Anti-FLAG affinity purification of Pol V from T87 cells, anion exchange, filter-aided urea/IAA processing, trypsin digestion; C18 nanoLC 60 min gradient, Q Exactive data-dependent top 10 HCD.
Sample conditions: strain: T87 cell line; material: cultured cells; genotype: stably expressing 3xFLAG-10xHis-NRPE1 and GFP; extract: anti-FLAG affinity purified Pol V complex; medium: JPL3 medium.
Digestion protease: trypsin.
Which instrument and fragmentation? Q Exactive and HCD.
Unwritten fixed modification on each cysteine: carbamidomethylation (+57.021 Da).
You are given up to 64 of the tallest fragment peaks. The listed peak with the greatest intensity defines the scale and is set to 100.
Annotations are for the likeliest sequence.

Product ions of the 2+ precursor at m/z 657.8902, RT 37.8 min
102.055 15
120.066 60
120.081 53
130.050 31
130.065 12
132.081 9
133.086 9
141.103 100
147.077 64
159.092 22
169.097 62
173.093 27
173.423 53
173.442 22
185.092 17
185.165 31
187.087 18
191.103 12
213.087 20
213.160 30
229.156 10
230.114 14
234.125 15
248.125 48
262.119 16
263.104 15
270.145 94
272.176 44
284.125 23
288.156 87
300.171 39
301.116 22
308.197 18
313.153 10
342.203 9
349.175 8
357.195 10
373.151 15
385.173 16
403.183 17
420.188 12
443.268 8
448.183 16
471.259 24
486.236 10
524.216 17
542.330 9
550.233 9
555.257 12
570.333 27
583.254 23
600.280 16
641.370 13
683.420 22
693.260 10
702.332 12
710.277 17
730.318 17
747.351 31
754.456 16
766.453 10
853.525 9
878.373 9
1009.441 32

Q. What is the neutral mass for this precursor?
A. 1313.766 Da, which is the difference m/z − 1.00728 multiplied by 2.

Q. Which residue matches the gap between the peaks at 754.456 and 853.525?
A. The step is 99.069; valine (V) has residue mass 99.068 and matches it.

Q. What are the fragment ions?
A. 147.077 y1 | 248.125 y2 | 349.175 y3 | 213.160 b2 | 754.456 b7 | 853.525 b8 | 130.050 y1-NH3 | 230.114 y2-H2O | 185.165 a2

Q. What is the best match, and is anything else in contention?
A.
  LVAPPLYVLTTQ | confident

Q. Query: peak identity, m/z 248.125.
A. That's y2 at m/z 248.125, in other words the last 2 residues (TQ), charge 1+.

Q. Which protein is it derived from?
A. Eukaryotic translation initiation factor 2 subunit alpha homolog (At2g40290, Q9SIZ2), residues 245 to 256; it is shared, with other genes numbering 1.

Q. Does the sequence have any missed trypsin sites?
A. No missed cleavages.